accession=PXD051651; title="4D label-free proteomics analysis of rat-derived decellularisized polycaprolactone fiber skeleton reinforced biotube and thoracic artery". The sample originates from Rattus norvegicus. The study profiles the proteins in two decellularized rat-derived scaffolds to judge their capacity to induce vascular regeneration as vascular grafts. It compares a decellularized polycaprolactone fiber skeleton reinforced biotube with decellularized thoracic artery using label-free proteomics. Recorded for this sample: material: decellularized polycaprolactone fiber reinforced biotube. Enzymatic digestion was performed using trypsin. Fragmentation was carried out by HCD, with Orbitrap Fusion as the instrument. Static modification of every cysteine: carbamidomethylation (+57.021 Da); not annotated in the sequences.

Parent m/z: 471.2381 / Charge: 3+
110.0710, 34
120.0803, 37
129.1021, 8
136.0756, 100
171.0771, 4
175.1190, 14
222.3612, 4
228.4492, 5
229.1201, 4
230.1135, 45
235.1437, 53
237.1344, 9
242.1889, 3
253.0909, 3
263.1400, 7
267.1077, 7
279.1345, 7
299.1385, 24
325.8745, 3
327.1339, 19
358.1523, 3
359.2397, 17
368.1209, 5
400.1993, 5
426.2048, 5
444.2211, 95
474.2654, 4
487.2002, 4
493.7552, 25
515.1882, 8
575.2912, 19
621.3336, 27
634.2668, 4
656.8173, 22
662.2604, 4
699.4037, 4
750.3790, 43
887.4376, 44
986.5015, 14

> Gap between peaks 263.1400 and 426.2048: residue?
The two peaks differ by 163.0648; this matches tyrosine (Y), residue mass 163.0633.

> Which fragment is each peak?
y(1)+ (175.1190), y(3)+ (359.2397), y(4)+ (474.2654), y(5)+ (621.3336), y(6)+ (750.3790), y(7)+ (887.4376), y(7)++ (444.2211), y(8)+ (986.5015), y(8)++ (493.7552), y(9)++ (575.2912), y(10)++ (656.8173), b(2)+ (263.1400), b(3)+ (426.2048), y(4)-NH3++ (229.1201), a(2)+ (235.1437), int VH (237.1344), int HE (267.1077), int YY-CO (299.1385), int YY (327.1339), int YVH (400.1993), immonium H (110.0710), immonium F (120.0803), immonium Y (136.0756)

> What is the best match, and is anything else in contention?
VYYVHEFDALR
Estimated confidence: 99%
Other contenders: none in contention

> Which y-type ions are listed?
y1, y3, y4, y5, y6, y7, y8, y9 and y10.

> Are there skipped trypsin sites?
Zero missed sites.

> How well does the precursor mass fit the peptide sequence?
The deviation from the calculated m/z of 471.2383 is -0.5 ppm.